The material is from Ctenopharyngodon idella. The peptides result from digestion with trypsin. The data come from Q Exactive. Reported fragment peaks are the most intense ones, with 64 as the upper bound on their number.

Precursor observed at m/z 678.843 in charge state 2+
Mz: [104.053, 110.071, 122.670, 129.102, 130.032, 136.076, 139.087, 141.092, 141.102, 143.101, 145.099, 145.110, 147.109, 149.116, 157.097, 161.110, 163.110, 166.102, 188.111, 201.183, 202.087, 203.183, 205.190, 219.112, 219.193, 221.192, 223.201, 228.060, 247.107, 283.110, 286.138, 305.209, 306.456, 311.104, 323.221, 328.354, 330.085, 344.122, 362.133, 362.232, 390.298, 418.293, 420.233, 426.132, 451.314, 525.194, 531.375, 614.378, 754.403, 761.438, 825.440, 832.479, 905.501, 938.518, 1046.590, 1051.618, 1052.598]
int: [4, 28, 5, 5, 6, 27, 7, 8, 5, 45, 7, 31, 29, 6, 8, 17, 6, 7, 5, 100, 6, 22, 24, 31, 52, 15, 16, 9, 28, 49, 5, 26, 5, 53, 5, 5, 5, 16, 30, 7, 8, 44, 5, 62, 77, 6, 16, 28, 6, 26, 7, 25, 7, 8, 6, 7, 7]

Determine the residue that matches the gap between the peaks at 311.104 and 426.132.
Gap 115.028: aspartate (D), residue mass 115.027.

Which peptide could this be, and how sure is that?
M(ox)YDVAFYK(itraq8) - very strong, 99%

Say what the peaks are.
y1 = 451.314; y2 = 614.378; y3 = 761.438; y4 = 832.479; y6 = 1046.590; b2 = 311.104; b3 = 426.132; b4 = 525.194; b2-CH4SO = 247.107; b3-CH4SO = 362.133; a2 = 283.110; internal DVA = 286.138; imm(M) = 104.053; imm(Y) = 136.076; cleaved tag = 305.209